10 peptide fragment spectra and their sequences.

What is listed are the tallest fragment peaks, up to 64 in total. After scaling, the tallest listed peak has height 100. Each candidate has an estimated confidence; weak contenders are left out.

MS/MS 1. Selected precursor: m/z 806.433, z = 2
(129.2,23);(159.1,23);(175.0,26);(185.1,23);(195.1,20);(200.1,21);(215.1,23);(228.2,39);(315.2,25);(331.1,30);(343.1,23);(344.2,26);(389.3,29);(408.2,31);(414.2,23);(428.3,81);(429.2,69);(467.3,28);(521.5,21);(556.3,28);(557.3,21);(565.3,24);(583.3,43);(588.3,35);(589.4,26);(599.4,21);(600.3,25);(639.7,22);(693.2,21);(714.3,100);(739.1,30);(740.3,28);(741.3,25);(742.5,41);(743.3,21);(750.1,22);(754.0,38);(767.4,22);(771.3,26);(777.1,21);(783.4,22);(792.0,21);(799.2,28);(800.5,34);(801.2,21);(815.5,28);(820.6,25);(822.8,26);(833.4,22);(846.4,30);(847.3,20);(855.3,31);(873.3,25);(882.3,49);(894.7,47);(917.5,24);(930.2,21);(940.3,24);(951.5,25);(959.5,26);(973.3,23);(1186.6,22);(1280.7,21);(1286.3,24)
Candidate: AGVSISVDDLQVPPSK
ID confidence: high, 90%
Other candidates: none found
Backbone bonds with an ion: 4 of 15
Labelled peaks:
m/z 331.1: y3
m/z 693.2: y13 2+
m/z 742.5: y14 2+
m/z 129.2: b2
m/z 228.2: b3
m/z 315.2: b4
m/z 1280.7: y12-NH3
m/z 200.1: a3
m/z 428.3: y4 or b5

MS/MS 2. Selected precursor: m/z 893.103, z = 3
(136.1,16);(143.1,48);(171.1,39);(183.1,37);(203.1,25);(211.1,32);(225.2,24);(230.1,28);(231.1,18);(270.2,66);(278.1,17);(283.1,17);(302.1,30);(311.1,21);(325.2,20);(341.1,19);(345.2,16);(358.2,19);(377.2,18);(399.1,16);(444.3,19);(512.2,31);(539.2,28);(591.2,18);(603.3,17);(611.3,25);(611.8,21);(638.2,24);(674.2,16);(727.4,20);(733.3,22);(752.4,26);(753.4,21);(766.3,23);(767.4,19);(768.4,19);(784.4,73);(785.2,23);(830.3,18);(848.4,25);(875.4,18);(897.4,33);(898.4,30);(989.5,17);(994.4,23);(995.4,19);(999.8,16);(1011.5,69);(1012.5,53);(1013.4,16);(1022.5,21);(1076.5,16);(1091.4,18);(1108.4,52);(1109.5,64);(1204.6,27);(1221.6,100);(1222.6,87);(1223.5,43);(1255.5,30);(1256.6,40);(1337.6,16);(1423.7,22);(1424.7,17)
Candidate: GIVMATQFYNESDPINLGTNHEVK
ID confidence: high, 90%
Other candidates: none found
Backbone bonds with an ion: 10 of 23
Labelled peaks:
m/z 512.2: y4
m/z 727.4: y6
m/z 784.4: y7
m/z 897.4: y8
m/z 1221.6: y11
m/z 1423.7: y13
m/z 989.5: y17 2+
m/z 171.1: b2
m/z 270.2: b3
m/z 848.4: b8
m/z 358.2: y3-NH3
m/z 766.3: y7-H2O
m/z 143.1: a2
m/z 444.3: a5
m/z 830.3: b8-H2O or y22-H2O 3+
m/z 994.4: b9-NH3 or y9-NH3
m/z 1011.5: y9 or b9
m/z 1204.6: y21 2+ or y11-NH3
m/z 136.1: immonium Y
m/z 785.2: y7 13C
m/z 1222.6: y11 13C
m/z 1424.7: y13 13C

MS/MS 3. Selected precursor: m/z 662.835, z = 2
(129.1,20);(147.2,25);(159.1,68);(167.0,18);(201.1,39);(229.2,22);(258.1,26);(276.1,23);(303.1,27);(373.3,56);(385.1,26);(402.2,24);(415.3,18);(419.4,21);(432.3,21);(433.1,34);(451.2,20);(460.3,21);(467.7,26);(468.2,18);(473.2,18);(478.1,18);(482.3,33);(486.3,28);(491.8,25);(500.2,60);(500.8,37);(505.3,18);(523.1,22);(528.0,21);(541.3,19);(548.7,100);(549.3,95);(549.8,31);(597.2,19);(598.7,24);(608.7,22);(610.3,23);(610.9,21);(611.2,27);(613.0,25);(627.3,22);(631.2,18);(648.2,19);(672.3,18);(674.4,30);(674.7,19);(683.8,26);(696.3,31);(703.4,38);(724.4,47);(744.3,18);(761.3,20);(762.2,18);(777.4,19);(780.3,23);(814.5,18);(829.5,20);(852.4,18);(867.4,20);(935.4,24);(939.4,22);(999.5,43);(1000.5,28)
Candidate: DLPPSAEEIPEK
ID confidence: very high, 99%
Other candidates: none found
Backbone bonds with an ion: 7 of 11
Labelled peaks:
m/z 147.2: y1
m/z 276.1: y2
m/z 373.3: y3
m/z 486.3: y4
m/z 744.3: y6
m/z 999.5: y9
m/z 500.2: y9 2+
m/z 548.7: y10 2+
m/z 229.2: b2
m/z 129.1: y1-H2O
m/z 258.1: y2-H2O
m/z 201.1: a2
m/z 482.3: a5
m/z 1000.5: y9 13C

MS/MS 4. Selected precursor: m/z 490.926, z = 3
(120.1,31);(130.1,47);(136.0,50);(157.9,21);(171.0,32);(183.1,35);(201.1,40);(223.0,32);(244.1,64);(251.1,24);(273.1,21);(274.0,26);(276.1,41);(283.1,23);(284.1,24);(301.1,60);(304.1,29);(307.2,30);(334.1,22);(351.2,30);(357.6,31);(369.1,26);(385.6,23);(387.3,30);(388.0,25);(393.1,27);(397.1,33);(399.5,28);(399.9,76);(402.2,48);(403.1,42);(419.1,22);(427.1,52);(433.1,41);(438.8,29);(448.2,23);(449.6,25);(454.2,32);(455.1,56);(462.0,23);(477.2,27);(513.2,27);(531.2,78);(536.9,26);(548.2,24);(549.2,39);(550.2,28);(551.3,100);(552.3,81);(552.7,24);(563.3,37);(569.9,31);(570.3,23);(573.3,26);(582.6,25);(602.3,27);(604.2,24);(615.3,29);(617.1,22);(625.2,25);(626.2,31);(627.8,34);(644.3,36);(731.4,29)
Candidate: HYTELEFPPLPK
ID confidence: very high, 99%
Other candidates: none found
Backbone bonds with an ion: 8 of 11
Labelled peaks:
m/z 244.1: y2
m/z 454.2: y4
m/z 551.3: y5
m/z 301.1: b2
m/z 402.2: b3
m/z 531.2: b4
m/z 644.3: b5
m/z 387.3: b6 2+
m/z 283.1: b2-H2O
m/z 513.2: b4-H2O
m/z 273.1: a2
m/z 120.1: immonium F
m/z 136.0: immonium Y

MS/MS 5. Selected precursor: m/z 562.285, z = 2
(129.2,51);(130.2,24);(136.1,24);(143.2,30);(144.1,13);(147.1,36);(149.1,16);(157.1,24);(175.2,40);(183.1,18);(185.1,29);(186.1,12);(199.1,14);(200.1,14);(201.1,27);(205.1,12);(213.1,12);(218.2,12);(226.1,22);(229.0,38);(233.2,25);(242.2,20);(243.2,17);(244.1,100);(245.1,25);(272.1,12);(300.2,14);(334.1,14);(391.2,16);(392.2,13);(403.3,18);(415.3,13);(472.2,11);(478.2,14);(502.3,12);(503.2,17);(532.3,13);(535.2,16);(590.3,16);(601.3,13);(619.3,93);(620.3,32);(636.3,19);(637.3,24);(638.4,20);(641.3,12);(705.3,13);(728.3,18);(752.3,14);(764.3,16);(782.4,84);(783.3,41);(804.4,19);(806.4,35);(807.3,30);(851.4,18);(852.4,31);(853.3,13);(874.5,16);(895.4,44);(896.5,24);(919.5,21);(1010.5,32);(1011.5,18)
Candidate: IDLYSEVER
ID confidence: very high, 99%
Other candidates: none found
Backbone bonds with an ion: 7 of 8
Labelled peaks:
m/z 175.2: y1
m/z 403.3: y3
m/z 532.3: y4
m/z 619.3: y5
m/z 782.4: y6
m/z 895.4: y7
m/z 1010.5: y8
m/z 229.0: b2
m/z 157.1: y1-H2O
m/z 601.3: y5-H2O
m/z 201.1: a2
m/z 136.1: immonium Y
m/z 620.3: y5 13C
m/z 783.3: y6 13C
m/z 896.5: y7 13C
m/z 1011.5: y8 13C

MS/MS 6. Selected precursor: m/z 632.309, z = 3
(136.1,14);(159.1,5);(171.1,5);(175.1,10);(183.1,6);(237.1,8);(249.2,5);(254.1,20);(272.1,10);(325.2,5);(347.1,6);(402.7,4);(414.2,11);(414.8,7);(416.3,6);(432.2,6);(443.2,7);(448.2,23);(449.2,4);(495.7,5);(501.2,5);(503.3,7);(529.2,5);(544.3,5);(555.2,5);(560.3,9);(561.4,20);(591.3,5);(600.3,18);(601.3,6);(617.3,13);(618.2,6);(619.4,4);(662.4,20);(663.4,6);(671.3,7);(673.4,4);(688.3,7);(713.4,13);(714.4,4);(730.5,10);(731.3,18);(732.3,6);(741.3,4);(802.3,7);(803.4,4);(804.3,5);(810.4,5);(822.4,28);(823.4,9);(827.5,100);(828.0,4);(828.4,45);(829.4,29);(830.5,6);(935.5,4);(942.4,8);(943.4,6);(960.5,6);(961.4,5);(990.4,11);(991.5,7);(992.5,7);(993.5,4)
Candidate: VHYEAMATGLC(+57.02)TITTAR
ID confidence: very high, 99%
Other candidates: none found
Backbone bonds with an ion: 13 of 16
Labelled peaks:
m/z 175.1: y1
m/z 347.1: y3
m/z 448.2: y4
m/z 561.4: y5
m/z 662.4: y6
m/z 822.4: y7
m/z 935.5: y8
m/z 992.5: y9
m/z 237.1: b2
m/z 529.2: b4
m/z 600.3: b5
m/z 731.3: b6
m/z 802.3: b7
m/z 960.5: b9
m/z 617.3: b11 2+
m/z 544.3: y5-NH3
m/z 713.4: b6-H2O
m/z 942.4: b9-H2O
m/z 136.1: immonium Y
m/z 449.2: y4 13C
m/z 601.3: b5 13C
m/z 663.4: y6 13C
m/z 714.4: b6-H2O 13C
m/z 732.3: b6 13C
m/z 803.4: b7 13C
m/z 823.4: y7 13C
m/z 943.4: b9-H2O 13C
m/z 993.5: y9 13C

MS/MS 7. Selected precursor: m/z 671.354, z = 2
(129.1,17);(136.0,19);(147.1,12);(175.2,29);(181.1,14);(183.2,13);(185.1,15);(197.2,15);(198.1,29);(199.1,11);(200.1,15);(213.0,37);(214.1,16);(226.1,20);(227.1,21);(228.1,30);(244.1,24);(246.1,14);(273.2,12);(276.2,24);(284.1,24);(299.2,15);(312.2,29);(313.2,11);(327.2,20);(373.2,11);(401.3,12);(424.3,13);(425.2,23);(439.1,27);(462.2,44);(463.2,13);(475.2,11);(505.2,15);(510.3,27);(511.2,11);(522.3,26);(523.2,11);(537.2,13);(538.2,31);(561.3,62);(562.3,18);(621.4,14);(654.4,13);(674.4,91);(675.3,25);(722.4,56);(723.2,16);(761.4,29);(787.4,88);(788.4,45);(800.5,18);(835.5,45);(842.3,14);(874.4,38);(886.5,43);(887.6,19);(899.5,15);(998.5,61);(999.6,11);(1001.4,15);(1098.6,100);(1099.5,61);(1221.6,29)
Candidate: QDPDVLLVGETR
ID confidence: very high, 99%
Other candidates: none found
Backbone bonds with an ion: 9 of 11
Labelled peaks:
m/z 175.2: y1
m/z 276.2: y2
m/z 462.2: y4
m/z 561.3: y5
m/z 674.4: y6
m/z 787.4: y7
m/z 886.5: y8
m/z 1001.4: y9
m/z 1098.6: y10
m/z 244.1: b2
m/z 226.1: b2-H2O
m/z 227.1: b2-NH3
m/z 439.1: b4-NH3
m/z 537.2: b5-H2O
m/z 538.2: b5-NH3
m/z 463.2: y4 13C
m/z 562.3: y5 13C
m/z 675.3: y6 13C
m/z 788.4: y7 13C
m/z 887.6: y8 13C
m/z 1099.5: y10 13C

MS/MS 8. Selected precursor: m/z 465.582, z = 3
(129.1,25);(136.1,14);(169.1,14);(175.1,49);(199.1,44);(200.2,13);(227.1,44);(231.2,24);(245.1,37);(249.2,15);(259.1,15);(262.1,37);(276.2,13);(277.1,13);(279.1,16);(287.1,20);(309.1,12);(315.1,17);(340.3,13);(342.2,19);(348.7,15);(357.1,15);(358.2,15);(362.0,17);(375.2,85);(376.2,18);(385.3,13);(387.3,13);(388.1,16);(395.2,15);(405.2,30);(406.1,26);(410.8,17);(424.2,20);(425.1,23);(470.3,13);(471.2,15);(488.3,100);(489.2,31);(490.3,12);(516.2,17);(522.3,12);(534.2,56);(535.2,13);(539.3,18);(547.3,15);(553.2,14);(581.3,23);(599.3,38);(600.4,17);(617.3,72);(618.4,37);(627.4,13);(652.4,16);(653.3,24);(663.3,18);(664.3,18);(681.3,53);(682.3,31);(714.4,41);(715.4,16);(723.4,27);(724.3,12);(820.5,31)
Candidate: KFEEFPELISR
ID confidence: very high, 99%
Other candidates: none found
Backbone bonds with an ion: 9 of 10
Labelled peaks:
m/z 175.1: y1
m/z 262.1: y2
m/z 375.2: y3
m/z 488.3: y4
m/z 617.3: y5
m/z 309.1: y5 2+
m/z 714.4: y6
m/z 276.2: b2
m/z 405.2: b3
m/z 534.2: b4
m/z 681.3: b5
m/z 259.1: b2-NH3
m/z 388.1: b3-NH3
m/z 516.2: b4-H2O
m/z 663.3: b5-H2O
m/z 245.1: y2-NH3 or y4 2+
m/z 376.2: y3 13C
m/z 489.2: y4 13C
m/z 535.2: b4 13C
m/z 618.4: y5 13C
m/z 682.3: b5 13C
m/z 715.4: y6 13C

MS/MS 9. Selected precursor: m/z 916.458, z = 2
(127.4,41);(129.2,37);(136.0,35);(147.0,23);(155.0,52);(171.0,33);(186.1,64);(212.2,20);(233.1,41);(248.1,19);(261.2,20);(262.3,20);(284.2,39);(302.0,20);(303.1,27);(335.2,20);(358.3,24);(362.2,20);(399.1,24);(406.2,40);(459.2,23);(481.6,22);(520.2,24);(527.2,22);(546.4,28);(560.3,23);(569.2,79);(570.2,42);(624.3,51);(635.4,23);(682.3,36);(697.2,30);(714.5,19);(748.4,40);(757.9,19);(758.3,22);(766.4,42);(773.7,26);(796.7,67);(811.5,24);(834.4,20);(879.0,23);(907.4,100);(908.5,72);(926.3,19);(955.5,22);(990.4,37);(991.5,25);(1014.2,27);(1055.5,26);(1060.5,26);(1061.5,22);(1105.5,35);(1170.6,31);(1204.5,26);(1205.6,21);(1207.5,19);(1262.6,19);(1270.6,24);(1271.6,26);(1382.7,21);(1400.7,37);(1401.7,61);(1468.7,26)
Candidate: DMGKPVDVLEIDSNATK
ID confidence: very high, 99%
Other candidates: none found
Backbone bonds with an ion: 9 of 16
Labelled peaks:
m/z 147.0: y1
m/z 248.1: y2
m/z 520.2: y5
m/z 635.4: y6
m/z 748.4: y7
m/z 990.4: y9
m/z 1204.5: y11
m/z 1400.7: y13
m/z 955.5: b9
m/z 129.2: y1-H2O
m/z 1382.7: b13-NH3 or y13-H2O
m/z 907.4: precursor-H2O 2+
m/z 991.5: y9 13C
m/z 1205.6: y11 13C

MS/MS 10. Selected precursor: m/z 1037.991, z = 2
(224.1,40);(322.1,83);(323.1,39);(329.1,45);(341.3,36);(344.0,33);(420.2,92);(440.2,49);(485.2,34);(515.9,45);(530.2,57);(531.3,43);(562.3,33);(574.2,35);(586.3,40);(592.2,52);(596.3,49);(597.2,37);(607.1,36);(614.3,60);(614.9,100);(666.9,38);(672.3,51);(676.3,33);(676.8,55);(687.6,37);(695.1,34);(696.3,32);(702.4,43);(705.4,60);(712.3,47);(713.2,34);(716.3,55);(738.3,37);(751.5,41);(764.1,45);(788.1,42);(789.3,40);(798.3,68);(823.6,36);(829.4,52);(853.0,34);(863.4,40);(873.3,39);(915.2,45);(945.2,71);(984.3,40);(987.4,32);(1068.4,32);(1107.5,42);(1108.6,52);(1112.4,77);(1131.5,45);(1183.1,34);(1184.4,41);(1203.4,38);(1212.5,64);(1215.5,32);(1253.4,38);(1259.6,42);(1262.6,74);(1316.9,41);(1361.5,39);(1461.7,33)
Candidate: IAHYETTGPEIWEQTDGK
ID confidence: high, 90%
Other candidates: none found
Backbone bonds with an ion: 7 of 17
Labelled peaks:
m/z 420.2: y4
m/z 863.4: y7
m/z 1259.6: y11
m/z 1461.7: y13
m/z 322.1: b3
m/z 485.2: b4
m/z 614.3: b5
m/z 873.3: b8
m/z 1212.5: b11
m/z 596.3: b5-H2O
m/z 798.3: b7-H2O

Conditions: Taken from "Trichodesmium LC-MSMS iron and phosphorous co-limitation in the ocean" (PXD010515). Sample organism: Trichodesmium erythraeum IMS101. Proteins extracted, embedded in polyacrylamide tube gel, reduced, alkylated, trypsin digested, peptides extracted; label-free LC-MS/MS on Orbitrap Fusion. Sample details: strain: IMS101. The digesting enzyme was trypsin. Data were collected on Orbitrap Fusion. The fragment scans are low resolution (about ±0.5 m/z).